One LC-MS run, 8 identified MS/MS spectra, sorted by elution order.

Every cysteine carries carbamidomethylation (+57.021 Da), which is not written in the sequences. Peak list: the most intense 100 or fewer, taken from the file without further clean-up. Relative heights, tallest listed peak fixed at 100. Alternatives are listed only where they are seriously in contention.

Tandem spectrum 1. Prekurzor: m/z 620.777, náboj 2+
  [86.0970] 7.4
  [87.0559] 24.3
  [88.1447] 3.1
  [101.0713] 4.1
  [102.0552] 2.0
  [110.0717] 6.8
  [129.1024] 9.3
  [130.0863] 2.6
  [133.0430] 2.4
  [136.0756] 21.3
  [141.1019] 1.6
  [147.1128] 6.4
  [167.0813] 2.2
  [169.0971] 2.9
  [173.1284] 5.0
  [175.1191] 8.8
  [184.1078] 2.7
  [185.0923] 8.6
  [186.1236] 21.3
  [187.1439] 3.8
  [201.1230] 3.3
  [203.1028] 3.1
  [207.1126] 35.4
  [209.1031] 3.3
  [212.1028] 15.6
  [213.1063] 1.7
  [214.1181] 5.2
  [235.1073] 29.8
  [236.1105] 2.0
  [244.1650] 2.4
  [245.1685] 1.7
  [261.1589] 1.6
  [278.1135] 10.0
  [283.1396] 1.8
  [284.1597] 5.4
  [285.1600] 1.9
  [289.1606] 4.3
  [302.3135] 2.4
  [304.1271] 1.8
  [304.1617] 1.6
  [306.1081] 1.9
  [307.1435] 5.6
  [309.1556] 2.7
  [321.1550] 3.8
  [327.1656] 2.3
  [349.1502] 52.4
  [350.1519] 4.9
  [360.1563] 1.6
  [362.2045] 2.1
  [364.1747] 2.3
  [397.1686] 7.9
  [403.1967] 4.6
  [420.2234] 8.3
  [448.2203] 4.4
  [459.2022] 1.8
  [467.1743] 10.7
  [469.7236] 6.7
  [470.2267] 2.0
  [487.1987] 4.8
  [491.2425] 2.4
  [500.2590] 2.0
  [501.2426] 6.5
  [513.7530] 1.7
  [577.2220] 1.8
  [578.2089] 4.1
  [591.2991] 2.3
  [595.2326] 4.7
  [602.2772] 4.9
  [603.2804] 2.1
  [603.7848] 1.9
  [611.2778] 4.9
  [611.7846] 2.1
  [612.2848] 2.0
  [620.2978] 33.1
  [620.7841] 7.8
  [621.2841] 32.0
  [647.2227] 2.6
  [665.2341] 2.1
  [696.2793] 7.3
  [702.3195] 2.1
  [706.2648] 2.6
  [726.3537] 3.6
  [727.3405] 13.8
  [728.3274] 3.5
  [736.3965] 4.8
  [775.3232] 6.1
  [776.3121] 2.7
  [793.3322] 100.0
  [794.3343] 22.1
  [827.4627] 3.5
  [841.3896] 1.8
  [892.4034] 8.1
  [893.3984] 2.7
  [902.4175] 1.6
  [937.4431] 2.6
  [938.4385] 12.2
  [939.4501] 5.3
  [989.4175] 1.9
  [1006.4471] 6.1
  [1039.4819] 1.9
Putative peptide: AYNVPTQCCK
Confidence in the match: 99%
Close rivals: none
Molecular formula: C51H81N15O17S2
Bonds covered: 8 of 9
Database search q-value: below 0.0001
Identified fragments:
ion	m/z
y1	147.1128
y2	307.1435
y3	467.1743
y4	595.2326
y5	696.2793
y6	793.3322
y6++	397.1686
y7	892.4034
y8	1006.4471
b2	235.1073
b3	349.1502
b4	448.2203
y1-H2O	129.1024
y1-NH3	130.0863
y4-H2O	577.2220
y4-NH3	578.2089
y6-H2O	775.3232
y6-NH3	776.3121
y8-NH3	989.4175
a2	207.1126
a3	321.1550
a4	420.2234
internal NV-CO	186.1236
internal NV	214.1181
internal YN	278.1135
internal PTQ-H2O	309.1556
internal PTQ	327.1656
internal PTQC	487.1987
internal PTQCC	647.2227
N immonium	87.0559
Q immonium	101.0713
C(cam) immonium	133.0430
Y immonium	136.0756
b2 13C	236.1105
b3 13C	350.1519
y6 13C	794.3343

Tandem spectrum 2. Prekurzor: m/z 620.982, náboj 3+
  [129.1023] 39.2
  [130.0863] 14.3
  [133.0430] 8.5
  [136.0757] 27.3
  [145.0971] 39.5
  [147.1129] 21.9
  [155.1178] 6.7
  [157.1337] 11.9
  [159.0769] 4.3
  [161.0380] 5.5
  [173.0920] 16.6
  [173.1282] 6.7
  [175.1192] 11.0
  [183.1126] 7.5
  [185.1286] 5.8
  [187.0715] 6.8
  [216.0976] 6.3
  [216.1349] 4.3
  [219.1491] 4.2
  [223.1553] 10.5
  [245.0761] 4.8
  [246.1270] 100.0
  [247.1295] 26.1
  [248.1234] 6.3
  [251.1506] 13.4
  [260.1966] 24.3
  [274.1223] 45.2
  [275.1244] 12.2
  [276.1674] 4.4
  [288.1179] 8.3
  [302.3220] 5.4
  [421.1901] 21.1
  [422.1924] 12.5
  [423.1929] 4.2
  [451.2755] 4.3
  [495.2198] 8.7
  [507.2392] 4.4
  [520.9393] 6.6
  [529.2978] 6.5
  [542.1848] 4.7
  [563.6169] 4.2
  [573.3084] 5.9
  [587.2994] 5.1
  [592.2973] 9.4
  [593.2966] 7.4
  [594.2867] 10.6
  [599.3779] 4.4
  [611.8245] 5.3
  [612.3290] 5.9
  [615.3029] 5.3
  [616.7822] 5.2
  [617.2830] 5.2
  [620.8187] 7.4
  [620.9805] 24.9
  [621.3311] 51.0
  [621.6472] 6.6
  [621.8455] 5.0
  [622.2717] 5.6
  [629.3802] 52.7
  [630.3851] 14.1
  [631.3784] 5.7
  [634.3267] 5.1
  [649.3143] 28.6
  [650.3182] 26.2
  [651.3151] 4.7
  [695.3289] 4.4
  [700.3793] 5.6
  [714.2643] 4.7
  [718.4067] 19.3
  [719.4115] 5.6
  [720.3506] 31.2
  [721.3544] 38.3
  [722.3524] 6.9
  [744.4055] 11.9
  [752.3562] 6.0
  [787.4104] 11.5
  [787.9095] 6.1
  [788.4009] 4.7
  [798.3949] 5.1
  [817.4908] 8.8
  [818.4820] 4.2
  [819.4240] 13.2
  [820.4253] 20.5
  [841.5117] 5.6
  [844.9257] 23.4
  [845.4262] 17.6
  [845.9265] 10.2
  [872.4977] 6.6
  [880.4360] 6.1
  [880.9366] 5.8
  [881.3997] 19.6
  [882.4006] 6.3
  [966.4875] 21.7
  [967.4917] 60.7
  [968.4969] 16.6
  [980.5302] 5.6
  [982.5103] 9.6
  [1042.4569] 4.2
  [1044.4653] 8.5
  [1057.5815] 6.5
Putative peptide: HLDEVTGEYVSKNELK
Confidence in the match: 99%
Close rivals: none
Molecular formula: C81H129N21O29
Bonds covered: 11 of 15
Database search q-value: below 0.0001
Identified fragments:
ion	m/z
y1	147.1129
y2	260.1966
y5	631.3784
y6	718.4067
y8	980.5302
y11++	634.3267
b2	251.1506
b4	495.2198
b5	594.2867
b6	695.3289
b7	752.3562
b8	881.3997
b9	1044.4653
y1-H2O	129.1023
y1-NH3	130.0863
a2	223.1553
prec-NH3+++	615.3029
prec+++	620.9805
internal TGE	288.1179
Y immonium	136.0757
y6 13C	719.4115
b8 13C	882.4006

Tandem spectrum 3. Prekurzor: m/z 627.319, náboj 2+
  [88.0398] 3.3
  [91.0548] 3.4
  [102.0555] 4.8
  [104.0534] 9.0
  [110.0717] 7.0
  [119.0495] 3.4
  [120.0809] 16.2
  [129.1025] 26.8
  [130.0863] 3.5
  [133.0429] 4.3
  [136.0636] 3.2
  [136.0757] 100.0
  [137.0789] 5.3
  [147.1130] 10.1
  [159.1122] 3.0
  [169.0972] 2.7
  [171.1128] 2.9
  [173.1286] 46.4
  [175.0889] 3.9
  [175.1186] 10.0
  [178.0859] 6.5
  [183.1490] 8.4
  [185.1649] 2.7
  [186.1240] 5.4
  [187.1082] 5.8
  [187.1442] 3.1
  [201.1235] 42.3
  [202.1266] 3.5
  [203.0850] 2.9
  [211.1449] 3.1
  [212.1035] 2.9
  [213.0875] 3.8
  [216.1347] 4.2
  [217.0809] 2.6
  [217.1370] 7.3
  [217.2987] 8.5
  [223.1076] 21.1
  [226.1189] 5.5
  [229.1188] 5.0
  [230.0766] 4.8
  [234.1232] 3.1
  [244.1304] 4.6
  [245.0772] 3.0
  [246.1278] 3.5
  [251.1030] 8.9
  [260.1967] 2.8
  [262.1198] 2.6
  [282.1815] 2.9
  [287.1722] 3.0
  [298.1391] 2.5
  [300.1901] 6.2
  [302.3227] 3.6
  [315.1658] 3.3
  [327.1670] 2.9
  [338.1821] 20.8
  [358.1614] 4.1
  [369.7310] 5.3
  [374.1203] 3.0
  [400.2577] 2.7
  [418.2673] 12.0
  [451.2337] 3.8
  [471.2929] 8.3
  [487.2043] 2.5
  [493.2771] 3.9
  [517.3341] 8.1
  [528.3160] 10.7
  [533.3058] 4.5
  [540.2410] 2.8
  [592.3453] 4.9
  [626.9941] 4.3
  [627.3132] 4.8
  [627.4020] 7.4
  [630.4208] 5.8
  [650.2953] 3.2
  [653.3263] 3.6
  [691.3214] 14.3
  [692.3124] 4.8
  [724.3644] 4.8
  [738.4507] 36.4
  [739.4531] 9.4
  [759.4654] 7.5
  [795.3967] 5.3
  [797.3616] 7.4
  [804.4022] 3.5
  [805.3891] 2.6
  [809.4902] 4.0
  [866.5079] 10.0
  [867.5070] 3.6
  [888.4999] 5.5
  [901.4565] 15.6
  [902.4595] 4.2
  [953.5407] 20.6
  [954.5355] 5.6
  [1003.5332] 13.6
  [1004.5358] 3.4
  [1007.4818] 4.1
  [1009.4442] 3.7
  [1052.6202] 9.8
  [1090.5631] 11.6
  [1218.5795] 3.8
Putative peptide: YSDEEIVGTLK
Confidence in the match: 99%
Close rivals: none
Molecular formula: C55H88N12O21
Bonds covered: 9 of 10
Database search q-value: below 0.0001
Identified fragments:
ion	m/z
y1	147.1130
y2	260.1967
y4	418.2673
y5	517.3341
y6	630.4208
y7	759.4654
y8	888.4999
y9	1003.5332
y10	1090.5631
b2	251.1030
y1-H2O	129.1025
y1-NH3	130.0863
y4-H2O	400.2577
a2	223.1076
prec++	627.3132
internal DEE	374.1203
internal DEEI	487.2043
D immonium	88.0398
E immonium	102.0555
Y immonium	136.0757
Y immonium 13C	137.0789
y9 13C	1004.5358
Likely interfering peptide: SIVSGAPLGPGAVK, charge 2, m/z 626.87; its peaks: b2 201.1235, b3 300.1901, y5 471.2929, y6 528.3160, y8 738.4507, y9 809.4902, y10 866.5079, y11 953.5407

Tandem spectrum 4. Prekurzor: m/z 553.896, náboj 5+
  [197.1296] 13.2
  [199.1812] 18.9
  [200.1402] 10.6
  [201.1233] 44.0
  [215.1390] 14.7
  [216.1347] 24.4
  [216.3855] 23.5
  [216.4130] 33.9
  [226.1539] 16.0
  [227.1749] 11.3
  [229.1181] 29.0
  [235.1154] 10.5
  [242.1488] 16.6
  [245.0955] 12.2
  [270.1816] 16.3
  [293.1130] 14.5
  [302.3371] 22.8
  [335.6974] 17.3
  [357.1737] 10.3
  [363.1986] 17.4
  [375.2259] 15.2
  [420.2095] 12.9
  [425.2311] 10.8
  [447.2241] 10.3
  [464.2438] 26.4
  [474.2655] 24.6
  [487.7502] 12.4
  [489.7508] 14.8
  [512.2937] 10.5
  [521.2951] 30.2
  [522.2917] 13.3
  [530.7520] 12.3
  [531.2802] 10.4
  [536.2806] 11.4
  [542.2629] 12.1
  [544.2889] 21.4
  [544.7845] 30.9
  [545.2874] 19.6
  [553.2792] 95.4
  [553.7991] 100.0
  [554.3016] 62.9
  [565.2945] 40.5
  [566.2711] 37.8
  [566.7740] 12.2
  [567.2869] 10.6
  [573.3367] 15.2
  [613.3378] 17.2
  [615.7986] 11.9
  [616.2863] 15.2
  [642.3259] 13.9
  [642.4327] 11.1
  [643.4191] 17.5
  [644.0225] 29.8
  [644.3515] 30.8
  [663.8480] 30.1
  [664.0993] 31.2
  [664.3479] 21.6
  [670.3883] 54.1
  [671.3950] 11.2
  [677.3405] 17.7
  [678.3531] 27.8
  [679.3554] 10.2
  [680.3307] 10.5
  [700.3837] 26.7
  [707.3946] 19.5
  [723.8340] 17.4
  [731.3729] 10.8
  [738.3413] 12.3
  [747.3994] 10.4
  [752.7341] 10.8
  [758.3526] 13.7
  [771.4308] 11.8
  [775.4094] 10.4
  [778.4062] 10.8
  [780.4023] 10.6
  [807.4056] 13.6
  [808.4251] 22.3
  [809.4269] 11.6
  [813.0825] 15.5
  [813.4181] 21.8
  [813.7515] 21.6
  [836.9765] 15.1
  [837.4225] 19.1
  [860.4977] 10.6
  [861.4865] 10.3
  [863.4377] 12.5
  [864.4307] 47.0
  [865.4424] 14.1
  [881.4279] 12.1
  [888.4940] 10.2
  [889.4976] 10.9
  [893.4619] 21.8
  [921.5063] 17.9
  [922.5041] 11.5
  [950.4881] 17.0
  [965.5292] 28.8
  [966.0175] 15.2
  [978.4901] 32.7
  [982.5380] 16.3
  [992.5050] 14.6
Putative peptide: ISKYESQPCHVELIVGPKPLDVEK
Confidence in the match: 90%
Close rivals: none
Molecular formula: C124H201N31O38S
Bonds covered: 8 of 23
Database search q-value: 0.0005
Identified fragments:
ion	m/z
y3	375.2259
y6	700.3837
y9	982.5380
y15++	836.9765
y17++	965.5292
y17+++	644.0225
y21+++	813.0825
y23^5	531.2802
b2	201.1233
b4-H2O	474.2655
y17+++ 13C	644.3515
y21+++ 13C	813.4181
y21+++ 13C2	813.7515

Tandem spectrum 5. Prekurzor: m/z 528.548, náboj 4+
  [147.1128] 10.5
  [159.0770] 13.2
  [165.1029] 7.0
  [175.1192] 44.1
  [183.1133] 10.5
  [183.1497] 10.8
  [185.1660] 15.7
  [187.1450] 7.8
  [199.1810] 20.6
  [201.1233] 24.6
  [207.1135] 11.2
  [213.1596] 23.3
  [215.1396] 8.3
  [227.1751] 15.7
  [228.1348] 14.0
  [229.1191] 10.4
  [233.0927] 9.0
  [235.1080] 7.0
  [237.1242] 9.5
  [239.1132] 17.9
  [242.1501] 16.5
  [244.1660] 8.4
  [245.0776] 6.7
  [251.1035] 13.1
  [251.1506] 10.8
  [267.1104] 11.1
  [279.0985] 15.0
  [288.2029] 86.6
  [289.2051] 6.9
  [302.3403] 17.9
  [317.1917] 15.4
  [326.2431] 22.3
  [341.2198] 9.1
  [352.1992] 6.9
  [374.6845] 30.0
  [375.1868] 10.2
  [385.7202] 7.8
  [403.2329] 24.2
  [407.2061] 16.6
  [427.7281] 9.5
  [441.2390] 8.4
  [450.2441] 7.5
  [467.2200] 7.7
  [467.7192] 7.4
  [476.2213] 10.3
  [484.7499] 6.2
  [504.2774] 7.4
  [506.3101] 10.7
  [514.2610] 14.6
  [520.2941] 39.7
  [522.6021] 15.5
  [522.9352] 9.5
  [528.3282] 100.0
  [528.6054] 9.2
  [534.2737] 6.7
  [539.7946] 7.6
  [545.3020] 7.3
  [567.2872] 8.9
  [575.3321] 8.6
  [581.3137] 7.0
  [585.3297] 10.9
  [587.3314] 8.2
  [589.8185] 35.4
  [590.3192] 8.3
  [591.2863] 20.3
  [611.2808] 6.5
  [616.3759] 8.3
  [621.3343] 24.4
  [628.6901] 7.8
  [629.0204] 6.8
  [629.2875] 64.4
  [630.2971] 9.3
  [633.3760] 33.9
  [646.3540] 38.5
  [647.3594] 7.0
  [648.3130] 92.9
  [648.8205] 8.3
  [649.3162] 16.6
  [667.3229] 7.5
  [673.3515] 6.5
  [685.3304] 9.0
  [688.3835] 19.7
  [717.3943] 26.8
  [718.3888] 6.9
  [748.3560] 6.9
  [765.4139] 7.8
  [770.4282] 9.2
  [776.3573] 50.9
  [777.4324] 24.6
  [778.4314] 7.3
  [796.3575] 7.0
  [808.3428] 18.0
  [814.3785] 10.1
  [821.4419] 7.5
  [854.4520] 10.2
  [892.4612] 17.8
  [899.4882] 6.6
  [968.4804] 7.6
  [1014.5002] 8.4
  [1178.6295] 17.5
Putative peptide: GAVLQLHTIPINHATIDAAR
Confidence in the match: 99%
Close rivals: none
Molecular formula: C93H155N29O27
Bonds covered: 11 of 19
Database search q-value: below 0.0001
Identified fragments:
ion	m/z
y1	175.1192
y3	317.1917
y5	545.3020
y6	646.3540
y7	717.3943
y8	854.4520
y8++	427.7281
y9++	484.7499
y11	1178.6295
y11++	589.8185
y14++	765.4139
y17+++	628.6901
b3	228.1348
b4	341.2198
y11++ 13C	590.3192
y17+++ 13C	629.0204
y6 13C	647.3594
Likely interfering peptide: HTAFLDEHILTMR, charge 3, m/z 528.60; its peaks: b2 239.1132, y3 407.2061, y4 520.2941, y5 633.3760, b6 685.3304, b7 814.3785, y8 1014.5002

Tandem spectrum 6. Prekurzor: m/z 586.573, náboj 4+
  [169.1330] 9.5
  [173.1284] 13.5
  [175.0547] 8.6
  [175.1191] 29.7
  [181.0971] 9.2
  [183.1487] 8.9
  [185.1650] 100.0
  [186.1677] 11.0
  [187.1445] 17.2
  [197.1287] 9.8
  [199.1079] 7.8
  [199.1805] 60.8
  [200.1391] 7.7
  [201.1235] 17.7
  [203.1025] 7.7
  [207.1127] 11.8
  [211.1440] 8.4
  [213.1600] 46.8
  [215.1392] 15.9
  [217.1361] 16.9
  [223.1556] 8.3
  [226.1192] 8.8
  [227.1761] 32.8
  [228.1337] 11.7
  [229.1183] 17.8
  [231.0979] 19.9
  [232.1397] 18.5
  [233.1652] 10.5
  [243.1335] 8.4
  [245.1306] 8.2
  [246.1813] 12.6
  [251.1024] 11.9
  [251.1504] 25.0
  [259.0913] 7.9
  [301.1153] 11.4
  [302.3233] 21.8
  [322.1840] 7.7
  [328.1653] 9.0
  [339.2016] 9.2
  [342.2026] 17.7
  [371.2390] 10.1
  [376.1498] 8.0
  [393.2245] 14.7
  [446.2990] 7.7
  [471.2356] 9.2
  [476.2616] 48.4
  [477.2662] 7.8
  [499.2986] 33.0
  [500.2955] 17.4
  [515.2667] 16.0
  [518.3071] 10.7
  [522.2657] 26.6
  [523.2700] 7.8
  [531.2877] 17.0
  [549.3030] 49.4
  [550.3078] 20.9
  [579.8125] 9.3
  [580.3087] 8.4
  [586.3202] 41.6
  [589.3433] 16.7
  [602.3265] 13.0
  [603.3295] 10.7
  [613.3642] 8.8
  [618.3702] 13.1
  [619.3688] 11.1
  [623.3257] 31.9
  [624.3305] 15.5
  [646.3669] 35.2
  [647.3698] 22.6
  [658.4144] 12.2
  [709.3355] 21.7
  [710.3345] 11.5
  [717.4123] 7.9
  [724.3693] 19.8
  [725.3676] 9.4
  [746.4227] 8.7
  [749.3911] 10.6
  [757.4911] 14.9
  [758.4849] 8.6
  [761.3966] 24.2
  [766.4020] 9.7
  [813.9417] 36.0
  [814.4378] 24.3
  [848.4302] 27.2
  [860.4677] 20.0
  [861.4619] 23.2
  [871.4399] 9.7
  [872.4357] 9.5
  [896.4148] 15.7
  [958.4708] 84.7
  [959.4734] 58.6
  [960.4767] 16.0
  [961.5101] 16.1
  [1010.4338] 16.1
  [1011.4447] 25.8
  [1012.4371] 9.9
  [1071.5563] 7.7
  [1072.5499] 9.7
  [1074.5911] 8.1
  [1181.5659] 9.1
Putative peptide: HLPQIQPVQLLERDDDSIVK
Confidence in the match: 90%
Close rivals: none
Molecular formula: C103H171N29O33
Bonds covered: 7 of 19
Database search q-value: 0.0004
Identified fragments:
ion	m/z
y2	246.1813
y4	446.2990
y14++	813.9417
b2	251.1504
b4	476.2616
b5	589.3433
b6	717.4123
b13+++	518.3071
y4-NH3++	215.1392
a2	223.1556
b4 13C	477.2662
y14++ 13C	814.4378
Likely interfering peptide: RTIQFVDWCPTGFK, charge 3, m/z 585.63; its peaks: b3 371.2390, b4 499.2986, y5 549.3030, b5 646.3669, y6 709.3355, b7 860.4677, y8 1010.4338

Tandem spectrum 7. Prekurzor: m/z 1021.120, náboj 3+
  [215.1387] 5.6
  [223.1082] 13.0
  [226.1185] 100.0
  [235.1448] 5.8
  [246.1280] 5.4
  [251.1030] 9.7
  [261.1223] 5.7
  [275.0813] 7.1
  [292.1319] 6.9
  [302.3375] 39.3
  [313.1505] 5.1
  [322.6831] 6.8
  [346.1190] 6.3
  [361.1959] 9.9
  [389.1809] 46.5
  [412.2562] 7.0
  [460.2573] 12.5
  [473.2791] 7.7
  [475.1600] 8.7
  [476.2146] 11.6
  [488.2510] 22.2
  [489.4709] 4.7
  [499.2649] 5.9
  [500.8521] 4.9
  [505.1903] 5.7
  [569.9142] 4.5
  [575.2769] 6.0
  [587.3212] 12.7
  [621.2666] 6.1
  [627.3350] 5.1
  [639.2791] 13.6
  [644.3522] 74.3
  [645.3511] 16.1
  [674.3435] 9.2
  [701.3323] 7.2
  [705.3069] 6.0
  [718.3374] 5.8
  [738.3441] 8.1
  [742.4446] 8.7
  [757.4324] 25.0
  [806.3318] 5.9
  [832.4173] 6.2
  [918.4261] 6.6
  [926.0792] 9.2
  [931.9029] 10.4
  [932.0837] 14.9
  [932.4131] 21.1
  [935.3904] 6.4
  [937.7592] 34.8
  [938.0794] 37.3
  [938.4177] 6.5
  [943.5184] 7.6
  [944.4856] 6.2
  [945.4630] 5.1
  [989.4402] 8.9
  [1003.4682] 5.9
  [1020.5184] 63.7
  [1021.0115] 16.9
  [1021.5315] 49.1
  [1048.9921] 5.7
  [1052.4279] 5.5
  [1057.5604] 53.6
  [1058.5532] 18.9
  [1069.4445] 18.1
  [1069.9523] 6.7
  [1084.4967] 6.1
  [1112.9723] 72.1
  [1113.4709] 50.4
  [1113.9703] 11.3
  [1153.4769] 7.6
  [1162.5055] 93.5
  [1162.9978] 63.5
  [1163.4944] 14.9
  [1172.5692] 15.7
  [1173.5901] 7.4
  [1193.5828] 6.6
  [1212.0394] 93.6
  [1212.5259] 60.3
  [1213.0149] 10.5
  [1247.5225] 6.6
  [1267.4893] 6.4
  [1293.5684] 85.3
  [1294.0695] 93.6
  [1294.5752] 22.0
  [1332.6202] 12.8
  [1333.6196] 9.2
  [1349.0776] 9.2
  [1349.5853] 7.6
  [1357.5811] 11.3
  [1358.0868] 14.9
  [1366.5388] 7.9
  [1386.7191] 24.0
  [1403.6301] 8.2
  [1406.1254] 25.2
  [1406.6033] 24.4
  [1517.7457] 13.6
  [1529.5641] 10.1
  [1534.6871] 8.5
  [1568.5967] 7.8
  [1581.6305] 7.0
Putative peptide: YSPQYVVSCDRGDMACDGGWLPSVWR
Confidence in the match: 99%
Close rivals: none
Molecular formula: C133H193N37O41S3
Bonds covered: 16 of 25
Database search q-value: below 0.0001
Identified fragments:
ion	m/z
y2	361.1959
y5	644.3522
y5++	322.6831
y6	757.4324
y7	943.5184
y9	1057.5604
y10	1172.5692
y11	1332.6202
y13	1534.6871
y17++	989.4402
y18++	1069.4445
y19++	1112.9723
y20++	1162.5055
y21++	1212.0394
y22++	1293.5684
y23++	1357.5811
y24++	1406.1254
y24+++	937.7592
b2	251.1030
b4	476.2146
b5	639.2791
b6	738.3441
y5-NH3	627.3350
y23-NH3++	1349.0776
b5-H2O	621.2666
a2	223.1082
internal PQ	226.1185
internal QY	292.1319
internal SPQ	313.1505
internal PQY	389.1809
internal PQYV	488.2510
internal PQYVV	587.3212
y5 13C	645.3511
y18++ 13C	1069.9523
y19++ 13C	1113.4709
y19++ 13C2	1113.9703
y20++ 13C	1162.9978
y20++ 13C2	1163.4944
y22++ 13C	1294.0695
y22++ 13C2	1294.5752
y11 13C	1333.6196
y23-NH3++ 13C	1349.5853
y23++ 13C	1358.0868

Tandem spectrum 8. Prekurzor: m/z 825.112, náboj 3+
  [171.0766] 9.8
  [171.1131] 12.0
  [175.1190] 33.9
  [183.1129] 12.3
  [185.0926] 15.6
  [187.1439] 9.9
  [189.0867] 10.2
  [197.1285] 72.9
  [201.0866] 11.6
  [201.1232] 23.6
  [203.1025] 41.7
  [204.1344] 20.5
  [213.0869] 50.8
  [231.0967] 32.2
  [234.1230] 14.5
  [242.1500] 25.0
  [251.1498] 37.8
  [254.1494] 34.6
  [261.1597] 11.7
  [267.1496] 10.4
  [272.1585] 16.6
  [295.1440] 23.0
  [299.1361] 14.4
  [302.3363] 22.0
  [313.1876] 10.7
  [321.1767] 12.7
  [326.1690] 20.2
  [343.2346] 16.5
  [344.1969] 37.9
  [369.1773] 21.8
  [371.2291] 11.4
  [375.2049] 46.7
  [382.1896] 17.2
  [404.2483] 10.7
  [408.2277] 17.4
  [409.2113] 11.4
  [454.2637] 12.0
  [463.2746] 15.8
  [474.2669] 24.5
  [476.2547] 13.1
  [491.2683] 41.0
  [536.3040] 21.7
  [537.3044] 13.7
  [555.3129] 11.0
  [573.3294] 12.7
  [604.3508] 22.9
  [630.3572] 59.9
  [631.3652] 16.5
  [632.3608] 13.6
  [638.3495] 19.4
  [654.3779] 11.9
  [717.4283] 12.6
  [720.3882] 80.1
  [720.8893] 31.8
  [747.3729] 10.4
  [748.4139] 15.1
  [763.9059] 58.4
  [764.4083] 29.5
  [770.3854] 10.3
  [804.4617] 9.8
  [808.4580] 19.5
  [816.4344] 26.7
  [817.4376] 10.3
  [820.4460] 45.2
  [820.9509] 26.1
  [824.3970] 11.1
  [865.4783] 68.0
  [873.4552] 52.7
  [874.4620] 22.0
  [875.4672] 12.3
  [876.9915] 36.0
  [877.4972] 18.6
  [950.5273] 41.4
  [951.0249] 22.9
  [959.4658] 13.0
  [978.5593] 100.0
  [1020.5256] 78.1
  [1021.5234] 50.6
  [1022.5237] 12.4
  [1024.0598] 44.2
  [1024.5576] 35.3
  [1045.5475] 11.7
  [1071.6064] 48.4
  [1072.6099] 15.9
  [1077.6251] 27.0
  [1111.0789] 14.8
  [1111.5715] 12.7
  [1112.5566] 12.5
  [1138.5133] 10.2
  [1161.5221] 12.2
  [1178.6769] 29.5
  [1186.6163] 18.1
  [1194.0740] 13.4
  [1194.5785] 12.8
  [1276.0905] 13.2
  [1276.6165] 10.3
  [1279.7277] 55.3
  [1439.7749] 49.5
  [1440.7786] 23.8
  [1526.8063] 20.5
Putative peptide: TEPVFFILSPGVDPVKDVESLGK
Confidence in the match: 99%
Close rivals: none
Molecular formula: C115H181N25O35
Bonds covered: 13 of 22
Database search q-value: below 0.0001
Identified fragments:
ion	m/z
y2	204.1344
y4	404.2483
y5++	267.1496
y6	632.3608
y10	1071.6064
y10++	536.3040
y11	1186.6163
y14	1439.7749
y14++	720.3882
y15	1526.8063
y15++	763.9059
y16++	820.4460
y17++	876.9915
y18++	950.5273
y19++	1024.0598
y21+++	748.4139
b2	231.0967
b2-H2O	213.0869
b4-H2O	409.2113
b7-H2O	816.4344
a2	203.1025
internal PGV	254.1494
internal EPV	326.1690
internal PVF	344.1969
internal PGVD	369.1773
internal FFI	408.2277
internal PVFF	491.2683
internal PVFFI	604.3508
internal PVFFIL	717.4283
y14++ 13C	720.8893
y15++ 13C	764.4083
b7-H2O 13C	817.4376
y16++ 13C	820.9509
y17++ 13C	877.4972
y18++ 13C	951.0249
y19++ 13C	1024.5576
y10 13C	1072.6099
y14 13C	1440.7786
Likely interfering peptide: LSAVTTVIGGIFGLSSK, charge 2, m/z 825.48; its peaks: b2 201.1232, b3 272.1585, y3 321.1767, b4 371.2291, y6 638.3495, y8 808.4580, y9 865.4783, y10 978.5593, y11 1077.6251, y12 1178.6769, y13 1279.7277

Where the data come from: The sample was prepared from Giardia duodenalis assemblage B. The study tests how stable transfection with a plasmid expressing a foreign gene (E. coli glucuronidase A, GusA, with a puromycin resistance marker) changes the whole proteome of Giardia lamblia WBC6 trophozoites. Untransfected and GusA-transfected trophozoites were compared by label-free shotgun proteomics with three biological replicates each and three repeat injections. Sample details: strain: WBC6; material: trophozoites; genotype: wild type (untransfected); medium: modified TYI-S-33. Cleaved with trypsin. Instrument and fragmentation method: Q Exactive HF, HCD.